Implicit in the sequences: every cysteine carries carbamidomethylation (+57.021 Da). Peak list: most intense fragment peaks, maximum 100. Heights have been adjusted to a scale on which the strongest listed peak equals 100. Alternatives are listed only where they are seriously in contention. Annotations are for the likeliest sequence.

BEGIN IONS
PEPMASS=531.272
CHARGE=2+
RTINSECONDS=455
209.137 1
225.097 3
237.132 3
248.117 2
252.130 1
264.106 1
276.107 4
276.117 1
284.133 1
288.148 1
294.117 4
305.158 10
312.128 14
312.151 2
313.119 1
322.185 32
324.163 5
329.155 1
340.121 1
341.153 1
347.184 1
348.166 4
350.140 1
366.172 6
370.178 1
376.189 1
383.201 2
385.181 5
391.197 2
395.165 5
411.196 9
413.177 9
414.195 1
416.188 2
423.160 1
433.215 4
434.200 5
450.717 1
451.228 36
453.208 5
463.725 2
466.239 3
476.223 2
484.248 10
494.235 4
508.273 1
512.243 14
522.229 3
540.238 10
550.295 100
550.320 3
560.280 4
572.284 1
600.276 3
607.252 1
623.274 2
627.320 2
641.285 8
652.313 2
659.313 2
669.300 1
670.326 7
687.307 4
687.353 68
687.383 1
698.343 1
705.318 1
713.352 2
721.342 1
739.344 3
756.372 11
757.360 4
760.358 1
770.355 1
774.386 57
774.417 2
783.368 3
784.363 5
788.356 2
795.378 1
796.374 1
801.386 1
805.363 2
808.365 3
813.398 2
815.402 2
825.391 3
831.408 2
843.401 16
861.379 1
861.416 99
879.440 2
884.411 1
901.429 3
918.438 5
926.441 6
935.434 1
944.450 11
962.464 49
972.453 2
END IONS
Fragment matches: y2 at 322.185; y3 at 451.228; y4 at 550.295; y5 at 687.353; y6 at 774.386; y7 at 861.416; y8 at 962.464; b5 at 512.243; y2-17 at 305.158; y3-18 at 433.215; y3-17 at 434.200; y5-17 at 670.326; y6-18 at 756.372; y6-17 at 757.360; y7-18 at 843.401; y8-18 at 944.450; b5-18 at 494.235; a5 at 484.248; HV-28 internal at 209.137; SH internal at 225.097; HV internal at 237.132; TSS internal at 276.117; SSH-18 internal at 294.117; SSH internal at 312.128; SHV internal at 324.163; HVE-18 internal at 348.166; HVE internal at 366.172; SSHV internal at 411.196; TSSH internal at 413.177; SHVE internal at 453.208
Suggested sequence: VTSSHVEFR
Estimated confidence: very strong, 99%
Modifications: none
Molecular formula: C46H72N14O15
Share of listed intensity explained: 79%
Bond coverage: 7 of 8
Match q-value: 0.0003
Measured neutral mass: 1060.529 Da
Residues the ladder does not order: F8-R9

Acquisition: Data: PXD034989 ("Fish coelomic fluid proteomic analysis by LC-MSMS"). Protease used: trypsin. Spectra were acquired on timsTOF Pro.